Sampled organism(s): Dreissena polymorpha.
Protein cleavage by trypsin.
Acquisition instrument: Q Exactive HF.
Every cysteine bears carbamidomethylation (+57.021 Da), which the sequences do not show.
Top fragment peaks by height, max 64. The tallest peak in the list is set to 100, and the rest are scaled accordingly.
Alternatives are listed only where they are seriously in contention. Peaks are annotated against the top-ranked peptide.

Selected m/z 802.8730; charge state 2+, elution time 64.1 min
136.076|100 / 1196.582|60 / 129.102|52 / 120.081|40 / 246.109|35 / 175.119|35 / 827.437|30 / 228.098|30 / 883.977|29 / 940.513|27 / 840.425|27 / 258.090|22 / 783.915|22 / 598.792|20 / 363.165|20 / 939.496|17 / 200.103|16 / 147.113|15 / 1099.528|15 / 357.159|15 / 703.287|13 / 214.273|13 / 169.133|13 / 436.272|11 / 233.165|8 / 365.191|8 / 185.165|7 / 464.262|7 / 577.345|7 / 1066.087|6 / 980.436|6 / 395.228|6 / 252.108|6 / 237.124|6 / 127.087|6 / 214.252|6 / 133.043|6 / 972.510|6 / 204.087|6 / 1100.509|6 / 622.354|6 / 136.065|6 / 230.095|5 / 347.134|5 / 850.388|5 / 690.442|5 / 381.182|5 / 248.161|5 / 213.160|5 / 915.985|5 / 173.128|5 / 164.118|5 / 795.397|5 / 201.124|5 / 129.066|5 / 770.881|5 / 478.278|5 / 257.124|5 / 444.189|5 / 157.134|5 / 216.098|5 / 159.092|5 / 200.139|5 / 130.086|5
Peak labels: 120.081 F immonium, 129.102 y1-H2O, 130.086 y1-NH3, 133.043 C(cam) immonium, 136.076 Y immonium, 147.113 y1, 228.098 b3-H2O, 230.095 internal PC-CO, 246.109 b3, 248.161 y2, 258.090 internal PC, 357.159 internal PCV, 395.228 y3, 444.189 internal PCVS, 598.792 y10(2+), 622.354 y5, 703.287 internal PCVSMQ, 840.425 y7, 939.496 y8, 1099.528 y9, 1196.582 y10
Putative IDs:
* SGTYPCVSMQVFTK: 99%
Modifications: only the fixed ones; Formula: C70H109N17O22S2; Theoretical neutral mass: 1603.7375 Da; Bonds covered: 9 of 13; Observed mass: 1603.731 Da; Order not shown by the fragments: S1-T3, S8-M9, Q10-V11